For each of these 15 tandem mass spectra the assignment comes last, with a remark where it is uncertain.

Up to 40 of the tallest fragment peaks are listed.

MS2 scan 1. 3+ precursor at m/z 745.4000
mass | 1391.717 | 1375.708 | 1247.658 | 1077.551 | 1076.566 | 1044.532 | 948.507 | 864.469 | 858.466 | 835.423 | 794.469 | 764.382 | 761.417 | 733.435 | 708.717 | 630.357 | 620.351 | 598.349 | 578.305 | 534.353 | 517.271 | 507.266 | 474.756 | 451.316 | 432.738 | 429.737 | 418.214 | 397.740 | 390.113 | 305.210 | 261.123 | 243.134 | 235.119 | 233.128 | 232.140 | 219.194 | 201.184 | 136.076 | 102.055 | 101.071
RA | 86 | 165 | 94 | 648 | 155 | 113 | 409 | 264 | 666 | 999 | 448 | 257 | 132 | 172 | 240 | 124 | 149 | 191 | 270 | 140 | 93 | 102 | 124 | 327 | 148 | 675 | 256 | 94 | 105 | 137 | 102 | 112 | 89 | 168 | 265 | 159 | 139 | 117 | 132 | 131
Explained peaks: 451.316 y1, 598.349 y2, 761.417 y3, 858.466 y4, 429.737 y4++, 1044.532 y6, 578.305 b3, 764.382 b4, 835.423 b5, 948.507 b6, 1076.566 b7, 1375.708 b10, 534.353 y2-CH4SO, 794.469 y4-CH4SO, 397.740 y4-CH4SO++, 233.128 internal PY-CO, 261.123 internal PY, 101.071 immonium Q, 136.076 immonium Y, 305.210 intact tag
Candidate sequences:
- [iTRAQ8plex]-TGDWALQLGQ[Deamidated]PYM[Oxidation]K[iTRAQ8plex] at M+1 [70%]
- [iTRAQ8plex]-TGDWALQ[Deamidated]LGQPYM[Oxidation]K[iTRAQ8plex] at M+1 [20%]
Precursor neutral mass: 2233.178 Da (M+1 peak)

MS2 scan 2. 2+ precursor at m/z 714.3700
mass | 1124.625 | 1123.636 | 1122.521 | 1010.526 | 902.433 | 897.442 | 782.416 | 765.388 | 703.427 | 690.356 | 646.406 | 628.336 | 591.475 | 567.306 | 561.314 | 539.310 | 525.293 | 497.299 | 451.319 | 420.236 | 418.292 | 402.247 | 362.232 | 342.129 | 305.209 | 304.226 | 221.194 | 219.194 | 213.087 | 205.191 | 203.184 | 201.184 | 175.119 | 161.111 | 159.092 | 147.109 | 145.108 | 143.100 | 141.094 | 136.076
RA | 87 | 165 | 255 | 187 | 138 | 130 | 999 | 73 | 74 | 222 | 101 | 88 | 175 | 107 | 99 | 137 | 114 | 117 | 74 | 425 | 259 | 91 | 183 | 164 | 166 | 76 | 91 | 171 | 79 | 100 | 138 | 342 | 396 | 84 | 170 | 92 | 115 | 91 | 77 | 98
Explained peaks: 175.119 y1, 561.314 y4, 690.356 y5, 902.433 y7, 362.232 b1, 525.293 b2, 497.299 a2, 342.129 internal PDE, 136.076 immonium Y, 159.092 immonium W, 305.209 intact tag
Candidate sequences:
- [iTRAQ8plex]-GYPDEWLSR at M+1 [99%]
Matched intensity: 28% | Precursor neutral mass: 1426.725 Da (M+1 peak)

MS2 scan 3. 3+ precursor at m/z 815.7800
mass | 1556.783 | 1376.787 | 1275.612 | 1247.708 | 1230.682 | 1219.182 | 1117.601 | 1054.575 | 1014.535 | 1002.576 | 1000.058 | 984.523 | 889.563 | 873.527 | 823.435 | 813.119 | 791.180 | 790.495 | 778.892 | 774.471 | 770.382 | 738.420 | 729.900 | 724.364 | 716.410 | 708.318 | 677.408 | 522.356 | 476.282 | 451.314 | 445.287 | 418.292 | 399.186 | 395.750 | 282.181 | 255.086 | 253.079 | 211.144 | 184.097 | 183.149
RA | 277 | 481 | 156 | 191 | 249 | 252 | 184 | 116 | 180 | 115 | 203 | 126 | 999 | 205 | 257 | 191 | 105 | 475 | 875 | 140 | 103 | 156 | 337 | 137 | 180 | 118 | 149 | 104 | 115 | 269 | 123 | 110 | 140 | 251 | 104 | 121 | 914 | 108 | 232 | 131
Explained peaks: 476.282 y4, 738.420 y6, 1014.535 y8, 1275.612 y10, 1556.783 y13, 778.892 y13++, 677.408 b4, 790.495 b5, 889.563 b6, 770.382 y13-NH3++, 282.181 internal PLA
Candidate sequences:
- [iTRAQ8plex]-TISALVPLANM[Oxidation]FQ[Deamidated]YVSTLR [85%]
Matched intensity: 37% | Precursor neutral mass: 2444.318 Da

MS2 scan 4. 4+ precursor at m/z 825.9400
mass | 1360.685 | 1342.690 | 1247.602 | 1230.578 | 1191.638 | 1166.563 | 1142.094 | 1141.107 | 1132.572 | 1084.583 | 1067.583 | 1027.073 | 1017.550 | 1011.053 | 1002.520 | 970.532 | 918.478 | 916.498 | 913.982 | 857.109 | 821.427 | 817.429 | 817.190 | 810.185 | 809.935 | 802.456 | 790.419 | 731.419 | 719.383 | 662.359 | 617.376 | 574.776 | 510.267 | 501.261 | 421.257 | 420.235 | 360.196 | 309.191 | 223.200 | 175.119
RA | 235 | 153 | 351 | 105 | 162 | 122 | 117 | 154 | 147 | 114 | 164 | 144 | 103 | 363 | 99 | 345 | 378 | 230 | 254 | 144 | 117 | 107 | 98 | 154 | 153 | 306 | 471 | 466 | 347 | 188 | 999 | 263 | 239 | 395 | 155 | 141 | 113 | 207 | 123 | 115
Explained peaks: 175.119 y1, 421.257 y3, 617.376 y5, 309.191 y5++, 731.419 y6, 802.456 y7, 916.498 y8, 1017.550 y9, 1132.572 y10, 1247.602 y11, 1360.685 y12, 1011.053 y15++, 1067.583 y16++, 1141.107 y17++, 1191.638 y18++, 420.235 b1, 662.359 b3, 719.383 b4, 790.419 b5, 918.478 b6, 1166.563 b8, 913.982 b11++, 970.532 b12++, 1027.073 b13++, 1084.583 b14++, 1142.094 b15++, 1230.578 y11-NH3, 1342.690 y12-H2O, 1002.520 b7-NH3, 821.427 p-NH3++++
Candidate sequences:
- [iTRAQ8plex]-DLEGAQTM[Oxidation]IDK[iTRAQ8plex]IIDDTNANPVFVR at M+1 [99%]
Matched intensity: 80% | Precursor neutral mass: 3299.731 Da (M+1 peak)

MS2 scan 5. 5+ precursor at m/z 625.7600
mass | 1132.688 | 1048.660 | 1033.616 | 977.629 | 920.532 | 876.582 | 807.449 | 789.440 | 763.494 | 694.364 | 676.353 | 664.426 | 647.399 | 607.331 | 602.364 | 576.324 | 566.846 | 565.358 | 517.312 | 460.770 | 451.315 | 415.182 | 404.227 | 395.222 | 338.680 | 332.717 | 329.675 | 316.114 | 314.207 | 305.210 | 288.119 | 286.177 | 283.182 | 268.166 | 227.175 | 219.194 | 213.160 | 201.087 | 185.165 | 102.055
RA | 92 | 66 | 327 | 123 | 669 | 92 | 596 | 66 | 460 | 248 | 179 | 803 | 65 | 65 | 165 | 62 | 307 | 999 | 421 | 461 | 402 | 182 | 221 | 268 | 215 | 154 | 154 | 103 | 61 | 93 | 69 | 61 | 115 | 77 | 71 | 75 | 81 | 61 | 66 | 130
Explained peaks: 451.315 y1, 565.358 y2, 283.182 y2++, 664.426 y3, 332.717 y3++, 763.494 y4, 876.582 y5, 977.629 y6, 1048.660 y7, 607.331 b3, 694.364 b4, 807.449 b5, 920.532 b6, 1033.616 b7, 1132.688 b8, 647.399 y3-NH3, 676.353 b4-H2O, 789.440 b5-H2O, 185.165 internal IV-CO, 201.087 internal AE, 213.160 internal IV, 227.175 internal LL, 268.166 internal LAT-H2O, 286.177 internal LAT, 288.119 internal SEA, 314.207 internal SLL, 316.114 internal AED, 415.182 internal VAED, 102.055 immonium E, 305.210 intact tag
Candidate sequences:
- [iTRAQ8plex]-SQSSLLIVAEDVESEALATLVVNK[iTRAQ8plex] at M+1 [99%]
Matched intensity: 74% | Precursor neutral mass: 3123.764 Da (M+1 peak)

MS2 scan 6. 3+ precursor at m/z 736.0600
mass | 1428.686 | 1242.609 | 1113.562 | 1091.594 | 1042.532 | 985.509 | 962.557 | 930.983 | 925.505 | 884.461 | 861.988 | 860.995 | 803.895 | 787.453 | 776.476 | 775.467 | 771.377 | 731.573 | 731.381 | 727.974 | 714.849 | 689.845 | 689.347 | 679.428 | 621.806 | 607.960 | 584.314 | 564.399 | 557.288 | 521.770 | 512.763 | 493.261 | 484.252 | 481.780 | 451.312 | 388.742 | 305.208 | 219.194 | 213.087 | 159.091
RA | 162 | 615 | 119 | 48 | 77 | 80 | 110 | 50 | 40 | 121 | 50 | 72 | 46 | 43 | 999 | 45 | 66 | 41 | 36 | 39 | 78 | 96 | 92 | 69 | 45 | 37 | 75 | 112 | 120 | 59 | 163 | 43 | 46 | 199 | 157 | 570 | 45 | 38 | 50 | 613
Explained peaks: 451.312 y1, 564.399 y2, 679.428 y3, 776.476 y4, 388.742 y4++, 962.557 y5, 481.780 y5++, 1091.594 y6, 771.377 b4, 884.461 b5, 985.509 b6, 1042.532 b7, 1113.562 b8, 1242.609 b9, 1428.686 b10, 213.087 internal PD, 159.091 immonium W, 305.208 intact tag
Candidate sequences:
- [iTRAQ8plex]-YSTDITGAEWPDLK[iTRAQ8plex] at M+2 [99%]
Matched intensity: 76% | Precursor neutral mass: 2205.158 Da (M+2 peak)

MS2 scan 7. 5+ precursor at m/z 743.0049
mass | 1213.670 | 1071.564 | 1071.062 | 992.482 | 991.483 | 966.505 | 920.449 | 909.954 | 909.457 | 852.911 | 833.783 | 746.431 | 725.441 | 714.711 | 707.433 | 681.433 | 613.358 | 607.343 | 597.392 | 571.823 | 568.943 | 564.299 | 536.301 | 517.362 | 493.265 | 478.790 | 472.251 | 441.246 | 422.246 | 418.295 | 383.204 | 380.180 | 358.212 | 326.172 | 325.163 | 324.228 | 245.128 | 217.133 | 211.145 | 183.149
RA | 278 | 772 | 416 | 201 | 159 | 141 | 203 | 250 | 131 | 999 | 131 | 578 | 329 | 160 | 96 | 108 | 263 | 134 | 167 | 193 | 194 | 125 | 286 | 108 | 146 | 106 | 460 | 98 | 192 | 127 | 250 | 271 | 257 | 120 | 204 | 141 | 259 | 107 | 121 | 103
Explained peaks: 472.251 y4, 852.911 y16++, 909.457 y17++, 1071.062 y20++, 418.295 b1, 517.362 b2, 746.431 b4, 1213.670 b9, 324.228 internal LPL, 326.172 internal PLD, 358.212 internal PFL, 681.433 internal PFLPLL, 909.954 y17++ isotope, 1071.564 y20++ isotope
Candidate sequences:
- [iTRAQ8plex]-LVDNPLDAAPFLPLLLPALQTNAESIADPEAR and a sodium ion in place of a proton (+21.982 Da), position not fixed by the fragments [40%]
Precursor neutral mass: 3709.988 Da

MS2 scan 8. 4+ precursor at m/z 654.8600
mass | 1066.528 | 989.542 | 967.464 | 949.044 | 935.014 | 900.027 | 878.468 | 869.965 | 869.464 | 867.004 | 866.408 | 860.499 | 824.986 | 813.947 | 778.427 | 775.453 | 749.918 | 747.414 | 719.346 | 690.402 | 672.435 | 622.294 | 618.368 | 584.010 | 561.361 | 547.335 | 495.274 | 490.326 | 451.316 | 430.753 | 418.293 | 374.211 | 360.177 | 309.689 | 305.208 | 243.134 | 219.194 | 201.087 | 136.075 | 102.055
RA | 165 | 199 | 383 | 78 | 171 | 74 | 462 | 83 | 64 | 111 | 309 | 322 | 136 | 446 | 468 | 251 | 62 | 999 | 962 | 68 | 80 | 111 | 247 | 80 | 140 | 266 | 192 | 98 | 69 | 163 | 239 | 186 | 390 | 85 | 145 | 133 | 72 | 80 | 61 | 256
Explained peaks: 622.294 y5, 719.346 y6, 360.177 y6++, 866.408 y7, 967.464 y8, 1066.528 y9, 749.918 y10++, 778.427 y11++, 813.947 y12++, 878.468 y13++, 935.014 y14++, 418.293 b1, 547.335 b2, 618.368 b3, 747.414 b4, 860.499 b5, 989.542 b6, 775.453 b9++, 824.986 b10++, 949.044 b12++, 869.464 y13-H2O++, 869.965 y13-NH3++, 867.004 b11-NH3++, 201.087 internal EA, 243.134 internal EL, 490.326 internal GK[iTRAQ8plex], 561.361 internal AGK[iTRAQ8plex], 690.402 internal EAGK[iTRAQ8plex], 102.055 immonium E
Candidate sequences:
- [iTRAQ8plex]-IEAELEAGK[iTRAQ8plex]VTFPGENFR at M+1 [99%]
Matched intensity: 86% | Precursor neutral mass: 2615.411 Da (M+1 peak)

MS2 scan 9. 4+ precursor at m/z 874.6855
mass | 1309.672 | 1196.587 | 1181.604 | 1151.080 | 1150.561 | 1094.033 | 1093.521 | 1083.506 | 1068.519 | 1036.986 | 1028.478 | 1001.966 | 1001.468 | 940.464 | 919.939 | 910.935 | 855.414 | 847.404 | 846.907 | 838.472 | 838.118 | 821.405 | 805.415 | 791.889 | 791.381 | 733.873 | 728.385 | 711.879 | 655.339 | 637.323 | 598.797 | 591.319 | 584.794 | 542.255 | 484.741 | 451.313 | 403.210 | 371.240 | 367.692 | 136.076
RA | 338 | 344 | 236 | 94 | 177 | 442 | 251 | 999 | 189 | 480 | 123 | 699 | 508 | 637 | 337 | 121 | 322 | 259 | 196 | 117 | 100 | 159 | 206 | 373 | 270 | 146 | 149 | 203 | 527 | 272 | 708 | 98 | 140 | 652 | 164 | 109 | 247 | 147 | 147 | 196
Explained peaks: 371.240 y3, 591.319 y5, 728.385 y6, 940.464 y8, 1068.519 y9, 1181.604 y10, 733.873 y13++, 791.381 y14++, 855.414 y15++, 919.939 y16++, 1001.468 y17++, 1036.986 y18++, 1093.521 y19++, 637.323 b3, 805.415 b5, 1083.506 b7, 1196.587 b8, 1309.672 b9, 846.907 y15-NH3++, 910.935 y16-H2O++, 1028.478 y18-NH3++, 136.076 immonium Y, 791.889 y14++ isotope, 847.404 y15-NH3++ isotope, 1001.966 y17++ isotope
Candidate sequences:
- [iTRAQ8plex]-AM[Oxidation]NPAYDILIAYEQN[Deamidated]GEVLQPDHGYPVR at M+1 [90%]
Matched intensity: 66% | Precursor neutral mass: 3494.713 Da (M+1 peak)

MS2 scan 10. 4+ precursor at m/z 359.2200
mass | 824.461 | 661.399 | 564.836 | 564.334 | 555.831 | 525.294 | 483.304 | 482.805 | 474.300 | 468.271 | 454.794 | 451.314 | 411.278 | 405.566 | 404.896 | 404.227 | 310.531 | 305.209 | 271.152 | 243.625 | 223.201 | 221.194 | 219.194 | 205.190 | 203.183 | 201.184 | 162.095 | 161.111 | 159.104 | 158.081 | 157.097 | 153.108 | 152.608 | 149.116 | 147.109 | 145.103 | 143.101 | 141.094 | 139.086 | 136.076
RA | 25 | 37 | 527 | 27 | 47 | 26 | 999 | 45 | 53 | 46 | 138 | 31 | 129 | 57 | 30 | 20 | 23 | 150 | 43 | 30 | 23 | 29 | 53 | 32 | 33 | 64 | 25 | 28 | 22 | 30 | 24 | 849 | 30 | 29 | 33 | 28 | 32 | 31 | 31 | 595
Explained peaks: 451.314 y1, 411.278 y4++, 454.794 y5++, 483.304 y6++, 468.271 b1, 525.294 b2, 474.300 y6-H2O++, 136.076 immonium Y, 305.209 intact tag
Candidate sequences:
- [iTRAQ8plex]-YGSTLRK[iTRAQ8plex] at M+1 [90%]
Matched intensity: 48% | Precursor neutral mass: 1432.851 Da (M+1 peak)

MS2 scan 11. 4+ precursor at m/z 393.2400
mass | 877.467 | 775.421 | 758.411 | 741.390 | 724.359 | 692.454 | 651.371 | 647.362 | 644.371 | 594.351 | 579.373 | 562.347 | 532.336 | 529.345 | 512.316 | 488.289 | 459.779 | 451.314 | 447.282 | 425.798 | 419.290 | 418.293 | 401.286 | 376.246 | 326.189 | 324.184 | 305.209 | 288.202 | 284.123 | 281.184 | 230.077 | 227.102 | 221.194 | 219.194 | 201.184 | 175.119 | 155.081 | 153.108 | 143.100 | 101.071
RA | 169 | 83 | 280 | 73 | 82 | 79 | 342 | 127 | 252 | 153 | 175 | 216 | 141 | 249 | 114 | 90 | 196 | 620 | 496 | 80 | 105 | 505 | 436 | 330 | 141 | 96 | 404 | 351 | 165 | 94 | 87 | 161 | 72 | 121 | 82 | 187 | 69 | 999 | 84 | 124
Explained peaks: 451.314 y1, 579.373 y2, 692.454 y3, 459.779 y5++, 488.289 y6++, 376.246 b1, 447.282 b2, 594.351 b3, 651.371 b4, 877.467 b6, 562.347 y2-NH3, 419.290 a2, 284.123 internal GPE, 101.071 immonium Q, 305.209 intact tag
Candidate sequences:
- [iTRAQ8plex]-AAFGPELQK[iTRAQ8plex] at M+1 [99%]
Matched intensity: 42% | Precursor neutral mass: 1568.931 Da (M+1 peak)

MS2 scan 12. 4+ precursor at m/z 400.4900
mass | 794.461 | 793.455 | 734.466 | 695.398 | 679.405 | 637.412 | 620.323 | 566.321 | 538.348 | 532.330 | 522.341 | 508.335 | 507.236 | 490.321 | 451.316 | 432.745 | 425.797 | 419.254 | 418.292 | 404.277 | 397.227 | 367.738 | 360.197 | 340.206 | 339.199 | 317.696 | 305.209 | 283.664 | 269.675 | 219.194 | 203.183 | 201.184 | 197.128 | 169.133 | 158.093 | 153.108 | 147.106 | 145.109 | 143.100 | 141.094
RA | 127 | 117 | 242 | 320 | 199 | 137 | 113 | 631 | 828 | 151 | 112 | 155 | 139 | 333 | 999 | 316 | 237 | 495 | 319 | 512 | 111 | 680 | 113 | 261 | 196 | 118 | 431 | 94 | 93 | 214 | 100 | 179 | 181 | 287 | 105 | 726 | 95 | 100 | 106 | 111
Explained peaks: 451.316 y1, 538.348 y2, 269.675 y2++, 637.412 y3, 734.466 y4, 367.738 y4++, 419.254 b1, 566.321 b2, 679.405 b3, 793.455 b4, 169.133 internal PV-CO, 197.128 internal PV, 305.209 intact tag, 794.461 b4 isotope
Candidate sequences:
- [iTRAQ8plex]-NFINAPVSK[iTRAQ8plex] at M+1 [98%]
Matched intensity: 51% | Precursor neutral mass: 1597.931 Da (M+1 peak)

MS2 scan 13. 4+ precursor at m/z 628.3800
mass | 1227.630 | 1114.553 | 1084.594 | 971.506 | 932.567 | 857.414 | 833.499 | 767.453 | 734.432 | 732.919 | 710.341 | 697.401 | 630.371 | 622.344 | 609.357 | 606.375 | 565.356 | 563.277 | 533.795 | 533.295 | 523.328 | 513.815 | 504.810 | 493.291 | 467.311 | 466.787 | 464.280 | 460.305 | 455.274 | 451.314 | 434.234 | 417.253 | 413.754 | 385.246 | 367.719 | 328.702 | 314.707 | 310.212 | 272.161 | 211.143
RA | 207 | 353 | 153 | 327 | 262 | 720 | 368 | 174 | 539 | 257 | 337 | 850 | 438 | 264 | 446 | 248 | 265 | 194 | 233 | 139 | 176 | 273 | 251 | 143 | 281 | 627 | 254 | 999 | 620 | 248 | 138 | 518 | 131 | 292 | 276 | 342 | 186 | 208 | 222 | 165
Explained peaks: 451.314 y1, 565.356 y2, 767.453 y4, 971.506 y6, 1084.594 y7, 697.401 y10++, 732.919 y11++, 493.291 b2, 606.375 b3, 734.432 b4, 833.499 b5, 932.567 b6, 533.795 y7-H2O++, 310.212 internal PIV
Candidate sequences:
- [iTRAQ8plex]-STIQVVLAPIVIGM[Oxidation]TTNK[iTRAQ8plex] at M+1 [99%]
Matched intensity: 33% | Precursor neutral mass: 2509.491 Da (M+1 peak)

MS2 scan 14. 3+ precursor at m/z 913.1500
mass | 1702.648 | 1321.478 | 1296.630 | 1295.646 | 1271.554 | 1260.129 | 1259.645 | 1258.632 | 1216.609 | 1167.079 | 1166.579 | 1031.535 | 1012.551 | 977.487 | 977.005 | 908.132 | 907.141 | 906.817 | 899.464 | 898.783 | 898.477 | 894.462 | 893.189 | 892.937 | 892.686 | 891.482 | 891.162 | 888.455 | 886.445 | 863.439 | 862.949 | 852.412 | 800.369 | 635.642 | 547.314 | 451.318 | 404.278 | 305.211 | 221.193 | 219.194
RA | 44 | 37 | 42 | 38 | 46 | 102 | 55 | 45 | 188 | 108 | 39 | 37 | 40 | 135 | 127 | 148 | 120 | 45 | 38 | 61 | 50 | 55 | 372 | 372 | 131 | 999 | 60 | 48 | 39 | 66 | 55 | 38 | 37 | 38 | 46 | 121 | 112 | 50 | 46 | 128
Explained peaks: 451.318 y1, 899.464 y5, 1012.551 y6, 1167.079 y17++, 404.278 b1, 862.949 b12++, 977.005 b14++, 891.482 p-CH4SO+++, 906.817 p-H2O+++, 907.141 p-NH3+++, 305.211 intact tag
Candidate sequences:
- [iTRAQ8plex]-VSEM[Oxidation]LAYLERPDLDGFEK[iTRAQ8plex] at M+1 [70%]
Precursor neutral mass: 2736.428 Da (M+1 peak)

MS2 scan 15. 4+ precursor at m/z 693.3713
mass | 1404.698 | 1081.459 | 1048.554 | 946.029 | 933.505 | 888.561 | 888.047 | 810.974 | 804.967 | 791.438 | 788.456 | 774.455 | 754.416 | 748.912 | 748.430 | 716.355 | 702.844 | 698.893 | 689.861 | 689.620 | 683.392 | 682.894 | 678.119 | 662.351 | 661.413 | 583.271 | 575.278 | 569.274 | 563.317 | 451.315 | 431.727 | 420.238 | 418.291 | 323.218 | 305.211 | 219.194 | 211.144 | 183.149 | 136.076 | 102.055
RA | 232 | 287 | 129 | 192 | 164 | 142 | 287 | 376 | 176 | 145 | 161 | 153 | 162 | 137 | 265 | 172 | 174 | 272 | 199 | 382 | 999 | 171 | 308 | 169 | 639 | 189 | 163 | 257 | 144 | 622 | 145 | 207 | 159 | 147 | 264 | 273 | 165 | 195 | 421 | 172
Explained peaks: 569.274 y4, 716.355 y5, 1081.459 y8, 1404.698 y11, 702.844 y11++, 420.238 b1, 662.351 b3, 683.392 b7++, 788.456 b9++, 946.029 b12++, 102.055 immonium E, 136.076 immonium Y, 305.211 intact tag
Candidate sequences:
- [iTRAQ8plex]-DLEEAAK[iTRAQ8plex]PILSDYFEQHR at M+1 [90%]
Matched intensity: 37% | Precursor neutral mass: 2769.456 Da (M+1 peak)

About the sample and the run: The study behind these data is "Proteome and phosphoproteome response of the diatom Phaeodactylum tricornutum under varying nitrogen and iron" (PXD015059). The sample derives from Phaeodactylum tricornutum. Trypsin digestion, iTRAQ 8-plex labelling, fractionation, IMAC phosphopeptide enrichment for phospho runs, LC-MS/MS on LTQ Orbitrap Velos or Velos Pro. Cleaved with trypsin. The instrument in this experiment was LTQ Orbitrap Velos.